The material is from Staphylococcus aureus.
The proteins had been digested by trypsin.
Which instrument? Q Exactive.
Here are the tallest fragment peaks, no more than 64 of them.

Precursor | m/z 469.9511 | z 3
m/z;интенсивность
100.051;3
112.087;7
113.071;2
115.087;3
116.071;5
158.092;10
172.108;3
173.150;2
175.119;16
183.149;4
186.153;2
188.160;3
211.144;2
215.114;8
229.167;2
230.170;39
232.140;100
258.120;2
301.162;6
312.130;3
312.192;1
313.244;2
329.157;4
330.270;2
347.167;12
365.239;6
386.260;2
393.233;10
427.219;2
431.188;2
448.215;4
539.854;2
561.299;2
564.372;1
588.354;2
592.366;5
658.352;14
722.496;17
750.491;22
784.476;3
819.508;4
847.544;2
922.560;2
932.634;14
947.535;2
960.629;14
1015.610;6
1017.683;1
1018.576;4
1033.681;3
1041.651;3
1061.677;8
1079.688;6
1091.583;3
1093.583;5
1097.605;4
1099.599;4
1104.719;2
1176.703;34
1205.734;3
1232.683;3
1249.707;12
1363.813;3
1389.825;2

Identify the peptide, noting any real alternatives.
(+229.16)-YK(+229.16)PITN(+0.98)GR
Conf.: secure

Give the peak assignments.
112.087 imm. R-NH3; 158.092 y(1)-NH3; 175.119 y(1); 183.149 int(PI-CO); 211.144 int(PI); 215.114 y(2)-NH3; 230.170 cleaved tag; 232.140 y(2); 312.192 int(PIT); 329.157 y(3)-H2O; 347.167 y(3); 365.239 a(1); 393.233 b(1); 427.219 int(PITN(+0.98)); 431.188 y(4)-NH3; 448.215 y(4); 561.299 y(5); 658.352 y(6); 722.496 a(2); 750.491 b(2); 847.544 b(3); 932.634 a(4); 960.629 b(4); 1015.610 y(7); 1033.681 a(5); 1061.677 b(5); 1176.703 b(6)

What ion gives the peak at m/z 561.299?
The ion at m/z 561.299 is y(5), corresponding to the last 5 residues (ITNGR), charge 1+.

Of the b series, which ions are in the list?
b1, b2, b3, b4, b5 and b6.

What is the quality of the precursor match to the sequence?
Against the calculated m/z of 469.9502, the error is +1.9 ppm.

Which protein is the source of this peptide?
Large ribosomal subunit protein uL2 (rplB, P60431), residues 6 to 13.